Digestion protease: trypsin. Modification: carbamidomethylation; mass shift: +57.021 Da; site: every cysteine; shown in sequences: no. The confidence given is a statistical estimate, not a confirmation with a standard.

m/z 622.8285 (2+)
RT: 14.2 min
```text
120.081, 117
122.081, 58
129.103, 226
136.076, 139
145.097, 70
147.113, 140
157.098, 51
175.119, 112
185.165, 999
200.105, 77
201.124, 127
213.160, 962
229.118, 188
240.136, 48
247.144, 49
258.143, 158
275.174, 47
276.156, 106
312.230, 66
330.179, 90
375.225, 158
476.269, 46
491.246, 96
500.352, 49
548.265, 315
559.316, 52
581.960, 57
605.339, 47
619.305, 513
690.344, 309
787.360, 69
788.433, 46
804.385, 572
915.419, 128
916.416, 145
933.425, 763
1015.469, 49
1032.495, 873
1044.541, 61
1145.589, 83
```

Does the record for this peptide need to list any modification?
Yes, it has deamidation on Q4.

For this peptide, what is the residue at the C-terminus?
The residue is lysine (K).

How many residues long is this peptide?
Length: 12 residues.

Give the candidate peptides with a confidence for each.
VLVQ(deam)NAAGSQEK, probability 98%

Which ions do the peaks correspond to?
m/z 129.103: y1-H2O
m/z 147.113: y1
m/z 185.165: a2
m/z 200.105: internal-AAG
m/z 201.124: internal-VQ(deam)-CO
m/z 213.160: b2
m/z 229.118: internal-VQ(deam)
m/z 258.143: y2-H2O
m/z 276.156: y2
m/z 312.230: b3
m/z 491.246: y4
m/z 548.265: y5
m/z 619.305: y6
m/z 690.344: y7
m/z 787.360: y8-NH3
m/z 804.385: y8
m/z 915.419: y9-H2O
m/z 916.416: y9-H2O+i
m/z 933.425: y9
m/z 1015.469: y10-NH3
m/z 1032.495: y10
m/z 1145.589: y11

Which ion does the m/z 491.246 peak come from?
What appears at m/z 491.246 is y4, namely the last 4 residues (SQEK), charge 1+.

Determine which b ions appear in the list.
b2 and b3.

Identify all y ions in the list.
y1, y2, y4, y5, y6, y7, y8, y9, y10 and y11.